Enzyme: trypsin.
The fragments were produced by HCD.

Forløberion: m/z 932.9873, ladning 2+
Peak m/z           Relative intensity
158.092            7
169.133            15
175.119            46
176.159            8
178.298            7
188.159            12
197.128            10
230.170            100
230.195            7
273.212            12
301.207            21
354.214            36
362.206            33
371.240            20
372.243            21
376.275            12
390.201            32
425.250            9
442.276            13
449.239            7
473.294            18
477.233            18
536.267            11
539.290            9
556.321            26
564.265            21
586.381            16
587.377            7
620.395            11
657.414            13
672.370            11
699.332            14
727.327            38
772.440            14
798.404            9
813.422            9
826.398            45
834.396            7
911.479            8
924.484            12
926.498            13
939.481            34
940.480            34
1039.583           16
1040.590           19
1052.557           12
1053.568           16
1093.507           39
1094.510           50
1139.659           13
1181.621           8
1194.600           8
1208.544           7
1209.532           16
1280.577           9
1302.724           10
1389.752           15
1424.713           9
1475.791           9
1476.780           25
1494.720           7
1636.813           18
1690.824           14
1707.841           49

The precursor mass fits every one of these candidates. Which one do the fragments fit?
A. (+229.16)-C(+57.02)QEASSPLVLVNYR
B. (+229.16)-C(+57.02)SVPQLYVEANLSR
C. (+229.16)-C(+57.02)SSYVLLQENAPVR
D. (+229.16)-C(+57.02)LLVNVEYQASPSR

(+229.16)-C(+57.02)SSYVLLQENAPVR, labeled C. Tally of matched b and y ions: 3 for A, 4 for B, 15 for C and 3 for D.

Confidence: fairly high, 90%
Annotation:
m/z 230.17: cleaved tag
m/z 175.12: y1+
m/z 826.40: b5+
m/z 727.33: b4+
m/z 354.21: y3-NH3+
m/z 940.48: b6+ 13C
m/z 939.48: b6+
m/z 362.21: a1+
m/z 390.20: b1+
m/z 556.32: y5+
m/z 564.27: b3+
m/z 371.24: y3+
m/z 1040.59: y9+ 13C
m/z 477.23: b2+
m/z 1039.58: y9+
m/z 169.13: int(PV-CO)
m/z 699.33: a4+
m/z 442.28: y4+
m/z 926.50: y8+
m/z 924.48: parent-NH3++
m/z 1052.56: b7+
m/z 536.27: a3+
m/z 197.13: int(PV)
m/z 813.42: y7+
m/z 798.40: a5+
m/z 425.25: y4-NH3+
m/z 539.29: y5-NH3+
m/z 1475.79: y13+
m/z 911.48: a6+
m/z 158.09: y1-NH3+
m/z 449.24: a2+